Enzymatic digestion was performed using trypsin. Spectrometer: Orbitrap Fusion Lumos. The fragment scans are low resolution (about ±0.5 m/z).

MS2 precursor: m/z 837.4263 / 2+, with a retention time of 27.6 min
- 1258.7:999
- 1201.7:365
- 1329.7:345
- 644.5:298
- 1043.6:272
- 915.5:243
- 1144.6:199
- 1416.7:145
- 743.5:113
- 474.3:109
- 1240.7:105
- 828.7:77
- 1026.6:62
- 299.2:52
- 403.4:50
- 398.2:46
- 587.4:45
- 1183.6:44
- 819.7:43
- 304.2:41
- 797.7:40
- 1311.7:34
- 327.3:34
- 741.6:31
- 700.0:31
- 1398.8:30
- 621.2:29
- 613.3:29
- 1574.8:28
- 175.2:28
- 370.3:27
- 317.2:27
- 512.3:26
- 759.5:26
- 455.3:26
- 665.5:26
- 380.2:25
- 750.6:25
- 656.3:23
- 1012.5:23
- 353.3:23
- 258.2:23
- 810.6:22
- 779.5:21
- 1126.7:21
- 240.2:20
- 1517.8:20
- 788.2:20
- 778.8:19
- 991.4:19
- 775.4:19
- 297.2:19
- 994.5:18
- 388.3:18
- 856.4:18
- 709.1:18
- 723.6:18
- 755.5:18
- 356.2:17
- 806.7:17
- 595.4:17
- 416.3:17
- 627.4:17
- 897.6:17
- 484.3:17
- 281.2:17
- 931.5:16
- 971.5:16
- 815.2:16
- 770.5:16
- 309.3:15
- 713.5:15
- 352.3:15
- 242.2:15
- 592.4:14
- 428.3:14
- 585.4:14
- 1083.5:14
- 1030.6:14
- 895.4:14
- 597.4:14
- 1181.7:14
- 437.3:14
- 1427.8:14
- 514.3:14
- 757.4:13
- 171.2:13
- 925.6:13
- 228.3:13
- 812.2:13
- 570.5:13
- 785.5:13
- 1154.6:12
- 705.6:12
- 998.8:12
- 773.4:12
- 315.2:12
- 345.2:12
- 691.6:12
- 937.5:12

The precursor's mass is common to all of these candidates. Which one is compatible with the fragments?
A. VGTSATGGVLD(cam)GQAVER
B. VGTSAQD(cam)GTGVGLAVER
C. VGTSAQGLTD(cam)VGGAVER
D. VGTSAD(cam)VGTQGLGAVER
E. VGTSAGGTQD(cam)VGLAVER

E. Totals of matched b and y ions: 17 for A, 22 for B, 17 for C, 18 for D and 25 for E.

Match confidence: fairly confident
Peak labels: 175.2 [y1] | 240.2 [b3-18] | 258.2 [b3] | 304.2 [y2] | 317.2 [a4] | 327.3 [b4-18] | 398.2 [b5-18] | 403.4 [y3] | 455.3 [b6-18] | 474.3 [y4] | 512.3 [b7-18] | 587.4 [y5] | 613.3 [b8-18] | 644.5 [y6] | 656.3 [y13-18^2+] | 665.5 [y13^2+] | 700.0 [y14-18^2+] | 743.5 [y7] | 828.7 [p-18^2+] | 915.5 [y8] | 1012.5 [b11-18] | 1026.6 [y9-17] | 1043.6 [y9] | 1126.7 [y10-18] | 1144.6 [y10] | 1201.7 [y11] | 1240.7 [y12-18] | 1258.7 [y12] | 1311.7 [y13-18] | 1329.7 [y13] | 1398.8 [y14-18] | 1416.7 [y14] | 1517.8 [y15] | 1574.8 [y16]